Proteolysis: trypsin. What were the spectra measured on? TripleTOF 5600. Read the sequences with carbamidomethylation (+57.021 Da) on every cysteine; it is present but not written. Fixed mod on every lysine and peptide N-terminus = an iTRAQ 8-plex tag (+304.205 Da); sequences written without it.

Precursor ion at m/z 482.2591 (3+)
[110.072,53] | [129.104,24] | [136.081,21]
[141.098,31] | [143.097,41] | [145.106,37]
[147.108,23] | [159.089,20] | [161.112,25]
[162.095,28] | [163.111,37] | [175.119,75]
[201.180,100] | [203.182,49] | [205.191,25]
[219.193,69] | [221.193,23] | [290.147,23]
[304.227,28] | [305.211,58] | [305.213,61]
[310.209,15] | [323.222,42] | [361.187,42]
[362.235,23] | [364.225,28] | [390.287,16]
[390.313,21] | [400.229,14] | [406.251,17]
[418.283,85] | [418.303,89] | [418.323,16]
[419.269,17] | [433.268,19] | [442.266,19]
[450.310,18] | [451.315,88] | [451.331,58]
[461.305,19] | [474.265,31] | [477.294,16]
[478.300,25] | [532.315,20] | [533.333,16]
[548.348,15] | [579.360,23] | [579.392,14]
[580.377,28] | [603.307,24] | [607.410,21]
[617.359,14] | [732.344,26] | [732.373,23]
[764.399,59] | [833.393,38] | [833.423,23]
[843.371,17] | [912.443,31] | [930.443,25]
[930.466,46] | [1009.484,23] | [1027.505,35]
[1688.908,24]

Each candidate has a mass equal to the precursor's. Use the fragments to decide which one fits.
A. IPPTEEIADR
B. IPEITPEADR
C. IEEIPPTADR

A

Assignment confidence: 99%
Annotated peaks: 175.119 [y1]; 290.147 [y2]; 305.213 [whole tag]; 361.187 [y3]; 418.303 [b1]; 474.265 [y4]; 603.307 [y5]; 732.344 [y6]; 833.393 [y7]; 912.443 [y8-H2O]; 930.443 [y8]; 1009.484 [y9-H2O]; 1027.505 [y9]